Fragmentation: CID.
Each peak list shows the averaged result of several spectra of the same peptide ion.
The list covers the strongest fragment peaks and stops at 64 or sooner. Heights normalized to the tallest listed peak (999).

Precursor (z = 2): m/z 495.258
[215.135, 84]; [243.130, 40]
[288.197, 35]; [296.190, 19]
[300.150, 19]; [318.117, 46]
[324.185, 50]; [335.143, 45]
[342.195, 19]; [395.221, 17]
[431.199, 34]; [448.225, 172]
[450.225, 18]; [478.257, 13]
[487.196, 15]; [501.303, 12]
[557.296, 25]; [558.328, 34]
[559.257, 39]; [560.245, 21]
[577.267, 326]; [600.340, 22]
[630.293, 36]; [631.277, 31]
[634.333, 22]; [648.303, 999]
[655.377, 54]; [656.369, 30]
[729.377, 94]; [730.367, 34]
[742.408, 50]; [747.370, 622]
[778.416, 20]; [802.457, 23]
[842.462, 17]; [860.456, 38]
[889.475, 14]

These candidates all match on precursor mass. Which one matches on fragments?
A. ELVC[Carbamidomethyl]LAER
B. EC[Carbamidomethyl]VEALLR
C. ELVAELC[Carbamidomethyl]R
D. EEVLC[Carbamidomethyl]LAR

ELVAELC[Carbamidomethyl]R, candidate C. Ion matches (b and y): 5 for A, 2 for B, 8 for C and 2 for D.

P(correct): 99%
Annotated peaks:
| m/z | ion |
|---|---|
| 215.135 | a2 |
| 243.130 | b2 |
| 300.150 | int(VAE) |
| 318.117 | y2-NH3 |
| 324.185 | b3-H2O |
| 335.143 | y2 |
| 342.195 | b3 |
| 395.221 | b4-H2O |
| 431.199 | y3-NH3 |
| 448.225 | y3 |
| 559.257 | y4-H2O |
| 560.245 | y4-NH3 |
| 577.267 | y4 |
| 630.293 | y5-H2O |
| 631.277 | y5-NH3 |
| 648.303 | y5 |
| 747.370 | y6 |
| 860.456 | y7 |